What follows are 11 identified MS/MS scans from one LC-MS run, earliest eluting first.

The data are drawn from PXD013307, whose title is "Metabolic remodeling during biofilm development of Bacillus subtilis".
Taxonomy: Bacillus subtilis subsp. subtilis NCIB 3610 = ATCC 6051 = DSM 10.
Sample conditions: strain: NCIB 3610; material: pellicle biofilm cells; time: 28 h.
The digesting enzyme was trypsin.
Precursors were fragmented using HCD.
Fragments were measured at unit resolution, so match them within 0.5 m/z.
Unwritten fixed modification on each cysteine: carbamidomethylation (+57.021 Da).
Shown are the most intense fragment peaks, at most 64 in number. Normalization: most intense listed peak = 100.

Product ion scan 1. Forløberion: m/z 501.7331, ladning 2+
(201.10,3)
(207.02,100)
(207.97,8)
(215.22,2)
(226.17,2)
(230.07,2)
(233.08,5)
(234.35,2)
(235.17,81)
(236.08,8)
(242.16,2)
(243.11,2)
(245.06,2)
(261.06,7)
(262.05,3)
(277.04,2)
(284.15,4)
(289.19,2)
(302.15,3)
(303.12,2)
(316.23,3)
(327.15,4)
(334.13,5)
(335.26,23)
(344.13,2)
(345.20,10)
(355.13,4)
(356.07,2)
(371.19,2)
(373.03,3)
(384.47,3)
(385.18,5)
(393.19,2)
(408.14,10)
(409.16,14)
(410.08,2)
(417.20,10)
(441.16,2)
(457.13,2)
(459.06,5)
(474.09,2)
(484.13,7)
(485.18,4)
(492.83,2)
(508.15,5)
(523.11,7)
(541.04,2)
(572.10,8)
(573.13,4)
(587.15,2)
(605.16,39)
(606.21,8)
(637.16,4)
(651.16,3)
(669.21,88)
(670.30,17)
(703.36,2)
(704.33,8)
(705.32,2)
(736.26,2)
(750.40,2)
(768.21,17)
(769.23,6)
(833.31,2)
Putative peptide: SFVPYM[Oxidation]DK
Reliability: secure, 99%
Alternative assignments: none found
Modified residues: oxidation on M6 | Intensity explained: 62% | Cleavages seen: 4 of 7 | Taxon: Bacillus subtilis | Neutral mass: 1001.452 Da | Order taken from the database: S1-F2, M6-K8
Labelled peaks: a2 at 207.02 | y5 at 669.21 | b2 at 235.17 | y5^2 at 335.26 | y6 at 768.21 | y5 isotope at 670.30 | y3 at 409.16 | y4 at 572.10 | y6 isotope at 769.23 | b3 at 334.13 | y4 isotope at 573.13 | y5-18 at 651.16 | b3-18 at 316.23 | y2-17 at 245.06 | y3 isotope at 410.08

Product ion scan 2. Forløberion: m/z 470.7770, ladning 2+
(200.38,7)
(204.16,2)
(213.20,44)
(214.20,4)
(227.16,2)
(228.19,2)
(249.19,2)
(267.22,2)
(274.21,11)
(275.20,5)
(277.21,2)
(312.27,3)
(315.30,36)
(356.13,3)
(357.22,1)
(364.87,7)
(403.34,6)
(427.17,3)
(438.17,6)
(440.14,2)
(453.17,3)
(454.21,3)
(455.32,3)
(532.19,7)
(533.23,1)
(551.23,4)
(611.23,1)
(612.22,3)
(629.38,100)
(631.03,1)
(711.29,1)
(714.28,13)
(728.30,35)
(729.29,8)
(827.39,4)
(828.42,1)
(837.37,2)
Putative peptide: LVVPEEVR
Reliability: secure, 99%
Alternative assignments: none found
Modified residues: none | Intensity explained: 77% | Cleavages seen: 6 of 7 | Taxon: Bacillus subtilis | Neutral mass: 939.539 Da | Order taken from the database: V7-R8
Labelled peaks: y5 at 629.38 | b2 at 213.20 | y5^2 at 315.30 | y6 at 728.30 | y2 at 274.21 | y6 isotope at 729.29 | y6^2 at 364.87 | y4 at 532.19 | y3 at 403.34 | y7 at 827.39 | b3 at 312.27 | y7 isotope at 828.42 | y4 isotope at 533.23

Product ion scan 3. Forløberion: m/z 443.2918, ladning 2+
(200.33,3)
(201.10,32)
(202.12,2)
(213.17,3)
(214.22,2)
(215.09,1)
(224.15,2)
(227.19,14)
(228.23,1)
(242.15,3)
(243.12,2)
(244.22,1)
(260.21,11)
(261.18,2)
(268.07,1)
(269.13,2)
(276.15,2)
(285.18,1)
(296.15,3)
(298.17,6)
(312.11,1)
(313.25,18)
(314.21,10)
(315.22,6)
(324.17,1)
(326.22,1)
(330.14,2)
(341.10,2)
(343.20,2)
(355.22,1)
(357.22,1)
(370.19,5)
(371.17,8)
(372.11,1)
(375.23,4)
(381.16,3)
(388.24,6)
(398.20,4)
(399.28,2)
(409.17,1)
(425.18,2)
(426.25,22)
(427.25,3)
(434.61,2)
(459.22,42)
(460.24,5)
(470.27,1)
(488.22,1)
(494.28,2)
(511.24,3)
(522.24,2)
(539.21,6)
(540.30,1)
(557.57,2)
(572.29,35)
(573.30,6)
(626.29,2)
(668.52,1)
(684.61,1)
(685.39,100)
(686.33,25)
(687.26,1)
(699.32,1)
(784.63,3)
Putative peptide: TVLIAQIK
Reliability: secure, 99%
Alternative assignments: none found
Modified residues: none | Intensity explained: 68% | Cleavages seen: 6 of 7 | Taxon: Bacillus subtilis | Neutral mass: 884.569 Da | Order taken from the database: I7-K8
Labelled peaks: y6 at 685.39 | y4 at 459.22 | y5 at 572.29 | b2 at 201.10 | y6 isotope at 686.33 | y2 at 260.21 | b3 at 314.21 | y3-17 at 371.17 | y5 isotope at 573.30 | y3 at 388.24 | y3-18 at 370.19 | y4 isotope at 460.24 | y7 at 784.63 | b4 at 427.25 | y2-18 at 242.15 | b3-18 at 296.15 | y6^2 at 343.20 | b6 at 626.29 | y3-17 isotope at 372.11

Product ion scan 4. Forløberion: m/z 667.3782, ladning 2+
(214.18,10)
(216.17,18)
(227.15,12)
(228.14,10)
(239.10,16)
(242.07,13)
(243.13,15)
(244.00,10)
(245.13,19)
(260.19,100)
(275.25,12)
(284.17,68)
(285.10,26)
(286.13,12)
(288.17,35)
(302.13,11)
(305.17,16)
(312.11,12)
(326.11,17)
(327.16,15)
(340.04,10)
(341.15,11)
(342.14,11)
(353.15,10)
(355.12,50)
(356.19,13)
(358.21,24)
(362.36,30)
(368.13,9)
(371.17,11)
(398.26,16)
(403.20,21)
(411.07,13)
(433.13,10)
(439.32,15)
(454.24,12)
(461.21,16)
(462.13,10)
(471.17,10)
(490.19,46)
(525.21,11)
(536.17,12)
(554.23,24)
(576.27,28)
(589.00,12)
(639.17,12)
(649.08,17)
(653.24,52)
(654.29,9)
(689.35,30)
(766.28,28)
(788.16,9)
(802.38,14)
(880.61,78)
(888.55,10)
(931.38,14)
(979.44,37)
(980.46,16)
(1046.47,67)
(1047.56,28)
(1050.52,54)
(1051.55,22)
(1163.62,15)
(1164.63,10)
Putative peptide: AVIAVNLYGQSAK
Reliability: secure, 99%
Alternative assignments: none found
Modified residues: none | Intensity explained: 38% | Cleavages seen: 9 of 12 | Taxon: Bacillus subtilis | Neutral mass: 1332.742 Da | Order taken from the database: A1-V2, S11-K13
Labelled peaks: y8 at 880.61 | b3 at 284.17 | y10 at 1050.52 | y6 at 653.24 | b4 at 355.12 | y5 at 490.19 | y9 at 979.44 | y7 at 766.28 | y10 isotope at 1051.55 | y3 at 305.17 | y9 isotope at 980.46 | y11 at 1163.62 | b4 isotope at 356.19 | b5 at 454.24 | y11 isotope at 1164.63 | y4 at 433.13 | y6 isotope at 654.29

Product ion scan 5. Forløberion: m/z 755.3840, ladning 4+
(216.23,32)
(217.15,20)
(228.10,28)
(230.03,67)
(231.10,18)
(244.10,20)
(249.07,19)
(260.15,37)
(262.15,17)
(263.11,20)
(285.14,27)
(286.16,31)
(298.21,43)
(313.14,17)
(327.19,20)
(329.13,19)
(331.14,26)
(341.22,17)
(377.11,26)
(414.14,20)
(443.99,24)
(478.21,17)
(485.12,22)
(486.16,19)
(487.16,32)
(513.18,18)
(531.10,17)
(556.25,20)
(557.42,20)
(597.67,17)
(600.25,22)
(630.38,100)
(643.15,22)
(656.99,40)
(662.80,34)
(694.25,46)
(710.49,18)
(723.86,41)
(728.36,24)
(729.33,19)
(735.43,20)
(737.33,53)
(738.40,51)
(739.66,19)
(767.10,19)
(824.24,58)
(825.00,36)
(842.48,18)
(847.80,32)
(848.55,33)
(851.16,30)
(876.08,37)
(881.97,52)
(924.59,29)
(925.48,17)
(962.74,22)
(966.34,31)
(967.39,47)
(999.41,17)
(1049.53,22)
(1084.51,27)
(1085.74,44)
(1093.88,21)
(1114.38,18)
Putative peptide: GGDM[Oxidation]TAGDIAEHFNISKPSISHHLNILK
Reliability: secure, 99%
Alternative assignments: none found
Modified residues: oxidation on M4 | Intensity explained: 24% | Cleavages seen: 10 of 27 | Taxon: Bacillus subtilis | Neutral mass: 3017.507 Da | Order taken from the database: G1-D3, G7-H12, N14-H22, N25-I26, L27-K28
Labelled peaks: b3 at 230.03 | y22^3 at 824.24 | y6 at 737.33 | y2 at 260.15 | y4 at 487.16 | y23^3 at 847.80 | y15^2 at 851.16 | y16^2 at 924.59 | b4 at 377.11 | y5 at 600.25 | y4^2 at 244.10 | b5 at 478.21 | b6-18 at 531.10

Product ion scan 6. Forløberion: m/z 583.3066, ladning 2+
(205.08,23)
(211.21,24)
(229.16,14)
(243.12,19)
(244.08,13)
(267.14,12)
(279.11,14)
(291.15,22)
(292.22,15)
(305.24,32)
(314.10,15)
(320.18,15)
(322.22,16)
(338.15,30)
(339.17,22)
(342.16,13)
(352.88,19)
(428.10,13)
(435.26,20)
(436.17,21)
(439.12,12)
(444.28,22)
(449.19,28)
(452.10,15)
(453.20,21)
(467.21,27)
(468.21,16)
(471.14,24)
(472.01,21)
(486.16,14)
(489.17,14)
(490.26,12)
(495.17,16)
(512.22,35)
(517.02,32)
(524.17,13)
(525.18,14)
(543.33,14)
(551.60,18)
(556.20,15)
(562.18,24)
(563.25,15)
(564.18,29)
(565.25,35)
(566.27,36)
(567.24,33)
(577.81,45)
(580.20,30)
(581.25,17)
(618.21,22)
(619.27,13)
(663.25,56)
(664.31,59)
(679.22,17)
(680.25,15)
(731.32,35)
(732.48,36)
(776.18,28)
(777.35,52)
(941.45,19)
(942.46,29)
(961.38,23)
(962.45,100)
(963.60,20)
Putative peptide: GM[Oxidation]GQIVELFR
Reliability: secure, 99%
Alternative assignments: none found
Modified residues: oxidation on M2 | Intensity explained: 16% | Cleavages seen: 6 of 9 | Taxon: Bacillus subtilis | Neutral mass: 1164.599 Da | Order taken from the database: G1-M2, G3-Q4, F9-R10
Labelled peaks: y5 at 663.25 | b7 at 731.32 | y4 at 564.18 | y6 at 776.18 | y8 at 961.38 | b2 at 205.08 | y3 at 435.26 | y2 at 322.22 | b5-17 at 486.16

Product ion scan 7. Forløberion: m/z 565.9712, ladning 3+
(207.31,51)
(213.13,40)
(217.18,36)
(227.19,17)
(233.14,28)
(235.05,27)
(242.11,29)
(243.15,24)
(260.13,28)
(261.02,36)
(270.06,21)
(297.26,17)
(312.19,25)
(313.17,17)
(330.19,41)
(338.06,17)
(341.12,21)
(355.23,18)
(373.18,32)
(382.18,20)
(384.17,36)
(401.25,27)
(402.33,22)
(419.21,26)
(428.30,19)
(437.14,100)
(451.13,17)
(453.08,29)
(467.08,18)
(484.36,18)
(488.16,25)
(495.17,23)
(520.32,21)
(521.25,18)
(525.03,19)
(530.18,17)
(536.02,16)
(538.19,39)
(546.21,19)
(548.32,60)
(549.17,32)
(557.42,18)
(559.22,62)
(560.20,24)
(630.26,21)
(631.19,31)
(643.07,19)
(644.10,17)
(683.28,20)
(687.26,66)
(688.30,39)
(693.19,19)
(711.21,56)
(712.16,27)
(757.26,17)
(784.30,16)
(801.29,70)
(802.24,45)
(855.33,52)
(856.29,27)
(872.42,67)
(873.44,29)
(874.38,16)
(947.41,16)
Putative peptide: YASELFIANGAADLLK
Reliability: secure, 99%
Alternative assignments: none found
Modified residues: none | Intensity explained: 42% | Cleavages seen: 11 of 15 | Taxon: Bacillus subtilis | Neutral mass: 1694.892 Da | Order taken from the database: Y1-A2, S3-E4, L5-F6, L15-K16
Labelled peaks: y9^2 at 437.14 | y8 at 801.29 | y9 at 872.42 | y7 at 687.26 | y5 at 559.22 | b6 at 711.21 | y8 isotope at 802.24 | y3 at 373.18 | y2-18 at 242.11 | y9 isotope at 873.44 | y2 at 260.13 | b2 at 235.05 | b6 isotope at 712.16 | y8^2 at 401.25 | y4 at 488.16 | y5 isotope at 560.20 | y6 at 630.26 | a6 at 683.28 | b6-18 at 693.19 | b4 at 451.13 | y8-17 at 784.30

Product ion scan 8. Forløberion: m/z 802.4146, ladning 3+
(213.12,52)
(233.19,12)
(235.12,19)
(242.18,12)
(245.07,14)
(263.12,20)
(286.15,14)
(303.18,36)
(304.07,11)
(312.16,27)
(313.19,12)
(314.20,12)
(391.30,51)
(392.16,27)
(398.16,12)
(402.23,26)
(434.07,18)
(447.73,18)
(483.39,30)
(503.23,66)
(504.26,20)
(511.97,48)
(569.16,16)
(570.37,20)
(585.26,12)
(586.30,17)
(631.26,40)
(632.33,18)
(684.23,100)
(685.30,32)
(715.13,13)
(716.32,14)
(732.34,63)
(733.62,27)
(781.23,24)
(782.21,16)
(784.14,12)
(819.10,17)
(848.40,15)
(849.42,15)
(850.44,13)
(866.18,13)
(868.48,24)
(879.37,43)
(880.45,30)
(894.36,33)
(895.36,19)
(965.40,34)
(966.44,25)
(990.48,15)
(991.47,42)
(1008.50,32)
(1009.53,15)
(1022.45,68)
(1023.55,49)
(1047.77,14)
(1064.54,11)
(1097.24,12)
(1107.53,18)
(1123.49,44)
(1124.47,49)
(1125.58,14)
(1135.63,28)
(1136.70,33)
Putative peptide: RIQNGDPIAGLFDEFTQTVQR
Reliability: secure, 99%
Alternative assignments: none found
Modified residues: none | Intensity explained: 61% | Cleavages seen: 16 of 20 | Taxon: Bacillus subtilis | Neutral mass: 2404.222 Da | Order taken from the database: R1-Q3, N4-G5, Q20-R21
Labelled peaks: b6 at 684.23 | b10 at 1022.45 | y4 at 503.23 | y6 at 732.34 | b7^2 at 391.30 | b10 isotope at 1023.55 | b10^2 at 511.97 | y9 at 1123.49 | y7 at 879.37 | y5 at 631.26 | y2 at 303.18 | b9 at 965.40 | b8 at 894.36 | b6 isotope at 685.30 | y8 at 1008.50 | b9^2 at 483.39 | y7 isotope at 880.45 | b11 at 1135.63 | y3 at 402.23 | b9 isotope at 966.44 | b7 at 781.23 | y4 isotope at 504.26 | b8 isotope at 895.36 | y5 isotope at 632.33 | b8^2 at 447.73 | b5 at 569.16 | y8 isotope at 1009.53 | a2 at 242.18 | b3 at 398.16

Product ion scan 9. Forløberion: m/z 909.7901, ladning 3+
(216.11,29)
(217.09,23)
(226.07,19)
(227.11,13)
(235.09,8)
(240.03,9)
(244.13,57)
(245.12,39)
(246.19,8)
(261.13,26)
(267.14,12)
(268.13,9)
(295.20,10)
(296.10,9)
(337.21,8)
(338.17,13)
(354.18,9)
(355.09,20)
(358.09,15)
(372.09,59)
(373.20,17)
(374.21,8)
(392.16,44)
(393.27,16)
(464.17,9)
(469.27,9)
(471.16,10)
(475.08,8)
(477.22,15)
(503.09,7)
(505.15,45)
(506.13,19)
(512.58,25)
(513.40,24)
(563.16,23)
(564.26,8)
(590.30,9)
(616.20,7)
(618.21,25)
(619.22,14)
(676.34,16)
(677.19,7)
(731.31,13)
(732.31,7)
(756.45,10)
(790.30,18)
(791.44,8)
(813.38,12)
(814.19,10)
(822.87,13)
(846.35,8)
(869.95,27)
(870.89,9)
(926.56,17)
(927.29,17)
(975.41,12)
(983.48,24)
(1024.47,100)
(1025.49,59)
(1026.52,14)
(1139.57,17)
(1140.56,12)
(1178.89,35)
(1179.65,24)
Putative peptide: NEQPFFLILDELEDPHNLGSIMR
Reliability: secure, 99%
Alternative assignments: none found
Modified residues: none | Intensity explained: 50% | Cleavages seen: 13 of 22 | Taxon: Bacillus subtilis | Neutral mass: 2726.348 Da | Order taken from the database: N1-E2, F6-L7, D10-E13, G19-R23
Labelled peaks: y9 at 1024.47 | y9 isotope at 1025.49 | b3 at 372.09 | b2 at 244.13 | y20^2 at 1178.89 | a2 at 216.11 | y15^2 at 869.95 | y16^3 at 618.21 | y5 at 563.16 | b3-17 at 355.09 | y7 at 790.30 | y10 at 1139.57 | y8 at 927.29 | b3 isotope at 373.20 | y16^2 at 926.56 | y6 at 676.34 | y10 isotope at 1140.56 | y14^2 at 813.38 | b4 at 469.27 | y8^2 at 464.17 | y5 isotope at 564.26 | b4^2 at 235.09 | y7 isotope at 791.44 | b5 at 616.20 | y6 isotope at 677.19

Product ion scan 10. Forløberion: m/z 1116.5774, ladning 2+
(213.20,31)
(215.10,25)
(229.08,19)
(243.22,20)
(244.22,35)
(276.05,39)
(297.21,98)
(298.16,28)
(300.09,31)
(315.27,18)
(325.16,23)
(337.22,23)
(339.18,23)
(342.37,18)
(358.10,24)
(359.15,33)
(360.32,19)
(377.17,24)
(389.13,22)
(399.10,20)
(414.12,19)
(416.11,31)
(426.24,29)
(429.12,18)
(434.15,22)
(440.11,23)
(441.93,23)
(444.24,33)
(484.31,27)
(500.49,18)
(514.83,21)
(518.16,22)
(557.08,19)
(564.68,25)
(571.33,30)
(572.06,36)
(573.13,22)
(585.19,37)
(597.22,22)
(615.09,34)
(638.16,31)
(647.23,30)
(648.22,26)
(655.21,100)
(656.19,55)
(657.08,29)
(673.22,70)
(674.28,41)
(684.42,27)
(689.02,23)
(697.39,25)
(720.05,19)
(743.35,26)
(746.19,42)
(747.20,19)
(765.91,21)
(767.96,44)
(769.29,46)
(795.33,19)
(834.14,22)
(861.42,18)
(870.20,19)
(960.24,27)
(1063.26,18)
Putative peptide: [Gln->pyro-Glu]-QGQFQTLSTGLQTLVEEIEK
Reliability: secure, 99%
Alternative assignments: none found
Modified residues: cyclisation to pyroglutamate on the N-terminus | Intensity explained: 36% | Cleavages seen: 9 of 19 | Taxon: Bacillus subtilis | Neutral mass: 2231.140 Da | Order taken from the database: Q1-Q3, L7-L14, E19-K20
Labelled peaks: b6-18 at 655.21 | b3 at 297.21 | b6 at 673.22 | b6-18 isotope at 656.19 | b7-17 at 769.29 | y6 at 746.19 | b6 isotope at 674.28 | y2 at 276.05 | b5 at 572.06 | b4 at 444.24 | y5 at 647.23 | b4-18 at 426.24 | y3 at 389.13 | y4 at 518.16 | y6 isotope at 747.20

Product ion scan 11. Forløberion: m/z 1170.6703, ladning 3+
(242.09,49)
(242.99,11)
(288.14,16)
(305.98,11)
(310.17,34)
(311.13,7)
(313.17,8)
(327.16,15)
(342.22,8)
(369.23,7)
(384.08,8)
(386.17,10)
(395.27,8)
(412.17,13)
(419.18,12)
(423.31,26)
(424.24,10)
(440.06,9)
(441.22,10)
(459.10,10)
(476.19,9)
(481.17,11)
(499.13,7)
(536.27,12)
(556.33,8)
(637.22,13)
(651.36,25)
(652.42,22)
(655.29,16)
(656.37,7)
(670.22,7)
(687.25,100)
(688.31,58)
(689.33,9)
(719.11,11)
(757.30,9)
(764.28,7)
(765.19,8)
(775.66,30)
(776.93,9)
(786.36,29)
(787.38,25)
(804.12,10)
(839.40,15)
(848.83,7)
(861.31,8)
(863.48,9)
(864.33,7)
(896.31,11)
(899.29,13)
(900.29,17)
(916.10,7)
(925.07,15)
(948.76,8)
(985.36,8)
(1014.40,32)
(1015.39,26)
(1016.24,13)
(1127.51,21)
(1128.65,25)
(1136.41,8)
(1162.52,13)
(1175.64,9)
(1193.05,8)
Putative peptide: AAVLGSGVMGSGIAAHLANIGIPVLLLDIVPNDLTK
Reliability: probable, 90%
Alternative assignments: none found
Modified residues: none | Intensity explained: 50% | Cleavages seen: 13 of 35 | Taxon: Bacillus subtilis | Neutral mass: 3508.989 Da | Order taken from the database: A1-V3, L4-G5, M9-I13, A14-N19, I20-I22, P23-L26, I29-V30, P31-N32, D33-K36
Labelled peaks: y6 at 687.25 | y6 isotope at 688.31 | b3 at 242.09 | y9 at 1014.40 | y14^2 at 775.66 | y7 or b9 at 786.36 | y9 isotope at 1015.39 | y10 at 1127.51 | b8 at 655.29 | a4 at 327.16 | b19^2 at 839.40 | b8-18 at 637.22 | y8 at 899.29 | b5 at 412.17 | b6-18 at 481.17 | y23^3 at 804.12 | y4 at 476.19 | b7 at 556.33 | a5 at 384.08 | b8 isotope at 656.37 | y6-17 at 670.22 | b6 at 499.13